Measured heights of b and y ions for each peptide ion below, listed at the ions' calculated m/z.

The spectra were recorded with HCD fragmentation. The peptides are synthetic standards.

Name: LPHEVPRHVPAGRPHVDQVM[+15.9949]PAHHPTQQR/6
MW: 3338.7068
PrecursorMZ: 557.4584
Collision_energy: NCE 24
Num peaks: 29
175.119 1 y1
211.144 3 b2
315.172 6 y5²⁺
348.203 1 b3
357.853 4 y9³⁺
383.701 2 y6²⁺
406.865 4 y10³⁺
431.236 1 y3
439.888 2 y11³⁺
452.231 5 y7²⁺
477.246 1 b4
482.574 1 y12³⁺
483.767 1 b8²⁺
487.749 2 y8²⁺
520.916 1 y13³⁺
532.284 1 y4
533.301 3 b9²⁺
536.276 100 y9²⁺
560.978 2 b15³⁺
609.793 14 y10²⁺
629.337 8 y5
632.343 3 b17³⁺
659.328 2 y11²⁺
675.029 18 b18³⁺
708.052 15 b19³⁺
723.357 1 y12²⁺
757.064 1 b20³⁺
759.047 1 y20³⁺
766.395 2 y6

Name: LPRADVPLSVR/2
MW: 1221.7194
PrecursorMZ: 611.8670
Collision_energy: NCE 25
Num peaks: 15
175.119 35 y1
367.245 10 b3
438.282 4 b4
475.277 4 b9²⁺
506.799 33 y9²⁺
553.309 94 b5
555.325 14 y10²⁺
571.356 10 y5
652.378 18 b6
670.425 100 y6
785.452 5 y7
856.489 12 y8
862.515 10 b8
949.547 7 b9
1048.615 24 b10

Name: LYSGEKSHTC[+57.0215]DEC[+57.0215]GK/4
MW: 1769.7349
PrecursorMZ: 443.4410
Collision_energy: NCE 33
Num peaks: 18
147.113 13 y1
204.134 14 y2
364.165 23 y3
435.160 11 y7²⁺
469.859 17 y12³⁺
469.866 17 b12³⁺
493.208 40 y4
498.870 75 y13³⁺
547.206 37 y9²⁺
553.224 90 y14³⁺
608.234 12 y5
611.253 23 y10²⁺
704.285 74 y12²⁺
704.296 74 b12²⁺
747.801 100 y13²⁺
768.265 23 y6
869.313 18 y7
1006.372 15 y8

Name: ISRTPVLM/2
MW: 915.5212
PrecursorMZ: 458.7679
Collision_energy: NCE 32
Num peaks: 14
150.058 38 y1
201.123 1 b2
229.640 1 b4²⁺
263.142 20 y2
278.166 18 b5²⁺
327.700 3 b6²⁺
357.224 4 b3
384.242 1 b7²⁺
458.272 7 b4
555.325 2 b5
654.393 100 b6
716.412 2 y6
767.477 34 b7
803.444 9 y7

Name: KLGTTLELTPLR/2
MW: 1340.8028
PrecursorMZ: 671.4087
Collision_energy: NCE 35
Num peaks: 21
175.119 25 y1
242.186 14 b2
288.203 3 y2
299.208 6 b3
385.256 21 y3
400.255 4 b4
486.303 17 y4
501.303 2 b5
599.388 28 y5
614.387 3 b6
728.430 33 y6
743.430 5 b7
841.514 26 y7
856.514 2 b8
942.562 31 y8
957.562 3 b9
1043.609 13 y9
1054.614 1 b10
1100.631 100 y10
1167.698 1 b11
1213.715 46 y11

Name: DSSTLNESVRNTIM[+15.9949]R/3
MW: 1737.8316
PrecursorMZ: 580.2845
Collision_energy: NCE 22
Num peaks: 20
175.119 1 y1
203.066 26 b2
290.098 2 b3
322.154 1 y2
391.146 3 b4
403.719 2 y6²⁺
435.238 2 y3
453.253 2 y7²⁺
496.769 7 y8²⁺
504.230 3 b5
536.286 1 y4
545.262 2 b10²⁺
561.290 13 y9²⁺
618.312 67 y10²⁺
650.329 1 y5
652.807 1 b12²⁺
674.854 60 y11²⁺
725.378 62 y12²⁺
768.894 100 y13²⁺
812.410 2 y14²⁺

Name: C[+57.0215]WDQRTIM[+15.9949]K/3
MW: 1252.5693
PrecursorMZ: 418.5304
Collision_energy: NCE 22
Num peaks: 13
147.113 5 y1
294.148 2 y2
332.694 3 y5²⁺
347.117 8 b2
373.656 1 b5²⁺
396.723 100 y6²⁺
424.179 2 b6²⁺
454.237 61 y7²⁺
462.144 36 b3
480.721 1 b7²⁺
508.280 2 y4
547.277 20 y8²⁺
554.239 3 b8²⁺

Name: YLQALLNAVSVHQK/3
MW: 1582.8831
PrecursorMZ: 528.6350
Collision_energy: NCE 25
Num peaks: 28
147.113 2 y1
275.171 5 y2
277.155 28 b2
299.669 2 y5²⁺
349.203 3 y6²⁺
384.722 2 y7²⁺
405.213 9 b3
412.230 6 y3
441.743 6 y8²⁺
476.250 4 b4
498.285 10 y9²⁺
511.299 3 y4
554.827 12 y10²⁺
589.334 5 b5
590.346 44 y11²⁺
598.331 31 y5
654.375 100 y12²⁺
655.367 17 b12²⁺
697.399 14 y6
702.419 4 b6
710.917 18 y13²⁺
768.436 9 y7
816.461 3 b7
882.479 11 y8
887.499 5 b8
995.563 6 y9
1108.647 2 y10
1179.684 1 y11

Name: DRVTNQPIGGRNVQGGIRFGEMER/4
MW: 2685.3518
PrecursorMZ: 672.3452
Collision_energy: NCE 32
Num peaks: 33
175.119 100 y1
272.135 17 b2
293.651 8 b5²⁺
304.162 2 y2
357.680 21 b6²⁺
371.204 5 b3
384.671 3 y6²⁺
406.206 6 b7²⁺
435.202 22 y3
472.251 7 b4
569.290 4 y15³⁺
576.285 10 y10²⁺
586.294 20 b5
588.297 12 y16³⁺
597.821 14 b11²⁺
621.266 12 y5
640.349 27 b18³⁺
654.842 8 b12²⁺
658.343 52 y18³⁺
689.848 13 y12²⁺
701.029 13 y19³⁺
714.353 43 b6
739.043 12 y20³⁺
746.870 16 y13²⁺
751.393 32 b21³⁺
768.334 16 y6
772.726 29 y21³⁺
795.073 8 b22³⁺
796.916 7 b15²⁺
805.749 38 y22³⁺
825.427 9 b16²⁺
838.087 48 b23³⁺
881.969 5 b17²⁺

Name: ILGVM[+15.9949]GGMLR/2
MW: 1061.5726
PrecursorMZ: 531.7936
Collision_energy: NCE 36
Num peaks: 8
175.119 47 y1
227.175 52 b2
284.197 56 b3
340.665 9 y6²⁺
533.286 47 y5
680.322 75 y6
836.412 100 y8
949.496 11 y9

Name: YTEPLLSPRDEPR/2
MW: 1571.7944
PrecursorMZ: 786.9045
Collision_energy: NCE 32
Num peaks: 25
175.119 8 y1
265.118 4 b2
272.172 100 y2
385.201 2 y6²⁺
394.161 1 b3
401.214 20 y3
428.717 1 y7²⁺
485.259 1 y8²⁺
491.214 1 b4
516.241 2 y4
590.328 44 y10²⁺
604.298 2 b5
654.849 4 y11²⁺
705.373 3 y12²⁺
717.382 2 b6
769.395 5 y6
804.414 1 b7
856.427 2 y7
969.511 1 y8
1057.568 1 b9
1082.595 1 y9
1172.595 23 b10
1179.648 3 y10
1301.637 38 b11
1398.690 1 b12

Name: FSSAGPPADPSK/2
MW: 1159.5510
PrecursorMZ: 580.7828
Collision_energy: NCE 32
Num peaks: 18
147.113 11 y1
234.145 5 y2
235.108 33 b2
322.140 9 b3
331.198 63 y3
356.187 45 y7²⁺
384.698 12 y8²⁺
420.217 4 y9²⁺
446.225 9 y4
450.198 3 b5
463.733 6 y10²⁺
517.262 4 y5
614.314 31 y6
711.367 100 y7
768.389 98 y8
839.426 31 y9
926.458 51 y10
1013.490 19 y11

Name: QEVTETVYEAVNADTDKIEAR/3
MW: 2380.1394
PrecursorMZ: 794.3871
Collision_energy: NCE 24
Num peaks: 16
175.119 7 y1
246.156 15 y2
258.108 44 b2
357.177 19 b3
566.783 8 y10²⁺
616.318 11 y11²⁺
651.836 15 y12²⁺
716.357 32 y13²⁺
731.405 7 y6
797.889 100 y14²⁺
847.423 54 y15²⁺
897.947 88 y16²⁺
962.468 45 y17²⁺
1012.992 68 y18²⁺
1062.526 58 y19²⁺
1132.559 17 y10